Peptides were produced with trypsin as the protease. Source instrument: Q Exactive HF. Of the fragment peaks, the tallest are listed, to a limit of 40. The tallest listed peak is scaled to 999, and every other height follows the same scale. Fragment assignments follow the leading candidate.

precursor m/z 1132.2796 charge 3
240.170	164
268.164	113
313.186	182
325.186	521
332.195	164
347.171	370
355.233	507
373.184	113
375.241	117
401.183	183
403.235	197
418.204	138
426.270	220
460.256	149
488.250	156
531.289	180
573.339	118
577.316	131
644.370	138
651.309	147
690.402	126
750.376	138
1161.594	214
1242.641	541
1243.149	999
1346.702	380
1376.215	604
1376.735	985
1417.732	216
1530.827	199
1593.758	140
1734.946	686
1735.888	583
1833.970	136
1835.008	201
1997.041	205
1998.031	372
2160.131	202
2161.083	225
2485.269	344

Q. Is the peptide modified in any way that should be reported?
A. Nope.

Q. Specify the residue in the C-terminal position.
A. The residue is lysine (K).

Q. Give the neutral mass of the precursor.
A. That works out to 3393.817 Da: (m/z − 1.00728) × 3.

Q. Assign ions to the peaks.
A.
- 1243.149: y22^2+ iso1
- 1734.946: y16
- 1376.215: y25^2+
- 1242.641: y22^2+
- 325.186: internal-PQV
- 355.233: b3
- 1346.702: y12
- 1998.031: y18 iso1
- 347.171: internal-QAF
- 426.270: b4
- 1417.732: y13
- 1161.594: y10
- 1997.041: y18
- 2160.131: y19
- 1530.827: y14
- 313.186: internal-IQA
- 332.195: internal-FLA
- 488.250: internal-PQVY
- 460.256: internal-IQAF
- 651.309: internal-PQVYY
- 644.370: b6
- 750.376: internal-PQVYYV
- 418.204: internal-QAFA
- 1833.970: y17
- 577.316: y5
- 690.402: y6
- 573.339: b5
- 268.164: internal-PGI
- 373.184: internal-FAPG

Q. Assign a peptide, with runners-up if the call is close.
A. LIQAFAPGIPQVYYVGFLAGKNDLELLESTK
ID confidence: 0.99
Other candidates: none close

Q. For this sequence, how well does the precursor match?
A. With a calculated m/z of 1132.2814, the error comes to -1.6 ppm.